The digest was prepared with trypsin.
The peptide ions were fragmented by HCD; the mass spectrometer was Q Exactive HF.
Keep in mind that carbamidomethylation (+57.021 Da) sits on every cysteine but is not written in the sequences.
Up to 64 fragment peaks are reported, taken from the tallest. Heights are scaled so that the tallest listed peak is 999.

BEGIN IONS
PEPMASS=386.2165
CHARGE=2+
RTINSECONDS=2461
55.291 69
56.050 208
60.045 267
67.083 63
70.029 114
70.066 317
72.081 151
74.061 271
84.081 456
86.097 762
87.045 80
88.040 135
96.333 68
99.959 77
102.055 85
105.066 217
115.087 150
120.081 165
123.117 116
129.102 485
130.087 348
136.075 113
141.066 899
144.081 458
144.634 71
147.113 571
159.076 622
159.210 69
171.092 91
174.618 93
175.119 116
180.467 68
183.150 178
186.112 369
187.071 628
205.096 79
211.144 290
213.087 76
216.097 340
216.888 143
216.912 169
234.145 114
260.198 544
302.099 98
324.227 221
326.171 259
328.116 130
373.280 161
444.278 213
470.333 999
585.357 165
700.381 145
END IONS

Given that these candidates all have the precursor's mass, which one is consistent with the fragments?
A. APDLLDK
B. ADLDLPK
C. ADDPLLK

Selected: C, ADDPLLK. Count the b and y ions that match: 2 for A, 4 for B and 8 for C.

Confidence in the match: 90%
Other contenders: ADDPIIK, 5%
Ions assigned (first sequence):
| m/z | ion |
|---|---|
| 70.07 | P immonium |
| 84.08 | K-NH3 immonium |
| 86.10 | L/I immonium |
| 88.04 | D immonium |
| 129.10 | y1-H2O |
| 130.09 | y1-NH3 |
| 147.11 | y1 |
| 159.08 | a2 |
| 183.15 | int PL-CO |
| 187.07 | b2 |
| 211.14 | int PL |
| 213.09 | int DP |
| 260.20 | y2 |
| 302.10 | b3 |
| 324.23 | int PLL |
| 326.17 | int DPL |
| 328.12 | int DDP |
| 373.28 | y3 |
| 470.33 | y4 |
| 585.36 | y5 |
| 700.38 | y6 |